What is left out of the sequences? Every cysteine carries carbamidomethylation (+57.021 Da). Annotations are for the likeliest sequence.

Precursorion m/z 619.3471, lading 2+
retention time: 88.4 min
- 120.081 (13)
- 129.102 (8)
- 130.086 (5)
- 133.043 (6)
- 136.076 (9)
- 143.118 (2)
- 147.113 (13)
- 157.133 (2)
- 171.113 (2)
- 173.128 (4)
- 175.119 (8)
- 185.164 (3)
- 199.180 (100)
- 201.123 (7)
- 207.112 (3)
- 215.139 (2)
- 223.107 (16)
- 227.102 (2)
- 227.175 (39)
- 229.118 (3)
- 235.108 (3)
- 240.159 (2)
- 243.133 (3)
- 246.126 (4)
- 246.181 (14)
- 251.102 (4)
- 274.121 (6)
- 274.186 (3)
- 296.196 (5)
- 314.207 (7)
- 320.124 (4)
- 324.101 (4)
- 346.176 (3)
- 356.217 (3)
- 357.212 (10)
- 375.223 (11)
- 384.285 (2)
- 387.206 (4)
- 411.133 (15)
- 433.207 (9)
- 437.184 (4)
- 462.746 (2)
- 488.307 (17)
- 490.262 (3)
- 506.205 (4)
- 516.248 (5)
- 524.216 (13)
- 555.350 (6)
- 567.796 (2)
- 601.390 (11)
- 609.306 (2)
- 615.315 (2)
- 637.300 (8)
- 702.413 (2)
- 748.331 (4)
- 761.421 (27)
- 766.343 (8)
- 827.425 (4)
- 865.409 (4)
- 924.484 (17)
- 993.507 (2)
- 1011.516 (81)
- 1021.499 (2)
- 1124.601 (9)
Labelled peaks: 147.113 = y(1), 246.181 = y(2), 375.223 = y(3), 488.307 = y(4), 601.390 = y(5), 761.421 = y(6), 924.484 = y(7), 462.746 = y(7)²⁺, 1011.516 = y(8), 1124.601 = y(9), 227.175 = b(2), 314.207 = b(3), 637.300 = b(5), 129.102 = y(1)-H2O, 130.086 = y(1)-NH3, 357.212 = y(3)-H2O, 993.507 = y(8)-H2O, 296.196 = b(3)-H2O, 199.180 = a(2), 609.306 = a(5), 173.128 = int(LS-CO), 201.123 = int(LS), 215.139 = int(IE-CO), 223.107 = int(SY-CO), 229.118 = int(EV), 243.133 = int(IE), 246.126 = int(CI-CO), 251.102 = int(SY), 274.121 = int(CI), 324.101 = int(YC), 356.217 = int(IIE), 387.206 = int(CII), 411.133 = int(SYC), 437.184 = int(YCI), 516.248 = int(CIIE), 524.216 = int(LSYC), 133.043 = immonium C(cam), 136.076 = immonium Y
Sequences that fit:
1. LLSYCIIEVK, very high, 99%
Formula: C57H96N12O16S
Explained intensity: 83%
Cleavages seen: 9 of 9
Neutral mass: 1236.680 Da
Stretches of unproven order: none

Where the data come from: The material is from Stylophora pistillata. Sample conditions: material: skeleton (cleaned skeletal powder); treatment: BS3 cross-linking; extract: EDTA-insoluble skeletal organic matrix. Enzymatic digestion was performed using trypsin. What were the spectra measured on? Q Exactive HF.